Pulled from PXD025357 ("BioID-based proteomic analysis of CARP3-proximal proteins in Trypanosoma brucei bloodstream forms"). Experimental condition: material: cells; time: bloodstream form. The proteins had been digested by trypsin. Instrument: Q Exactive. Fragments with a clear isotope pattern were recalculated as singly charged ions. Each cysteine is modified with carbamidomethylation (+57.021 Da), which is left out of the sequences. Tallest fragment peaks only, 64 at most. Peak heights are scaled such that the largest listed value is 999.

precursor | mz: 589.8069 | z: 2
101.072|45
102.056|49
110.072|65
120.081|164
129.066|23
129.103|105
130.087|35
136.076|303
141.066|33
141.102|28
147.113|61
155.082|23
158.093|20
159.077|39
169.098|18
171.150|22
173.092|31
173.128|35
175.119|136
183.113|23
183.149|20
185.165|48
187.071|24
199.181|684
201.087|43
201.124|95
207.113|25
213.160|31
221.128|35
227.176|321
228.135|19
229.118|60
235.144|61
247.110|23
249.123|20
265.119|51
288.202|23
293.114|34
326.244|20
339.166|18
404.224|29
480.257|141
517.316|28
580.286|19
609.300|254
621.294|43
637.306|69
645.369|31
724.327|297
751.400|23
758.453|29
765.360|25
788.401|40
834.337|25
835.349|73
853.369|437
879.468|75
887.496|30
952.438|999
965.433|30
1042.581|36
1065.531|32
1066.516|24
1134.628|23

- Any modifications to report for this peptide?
  None to report.

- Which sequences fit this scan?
  LIVEDEGTFR - very strong, 99%

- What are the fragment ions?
  y8 (952.44), a2 (199.18), y7 (853.37), b2 (227.18), y6 (724.33), y5 (609.30), immonium F (120.08), y4 (480.26), y1 (175.12), int. VE-CO (201.12), int. VE (229.12), immonium E (102.06), int. IV-CO (185.17), int. GT (159.08), int. TF-CO (221.13), int. GT-H2O (141.07), y9 (1065.53), int. IV (213.16), int. EG (187.07), b3 (326.24), y1-NH3 (158.09), int. TF (249.12)

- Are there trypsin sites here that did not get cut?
  No missed cleavages.

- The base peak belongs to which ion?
  m/z 952.438 is y8: the last 8 residues (VEDEGTFR), charge 1+.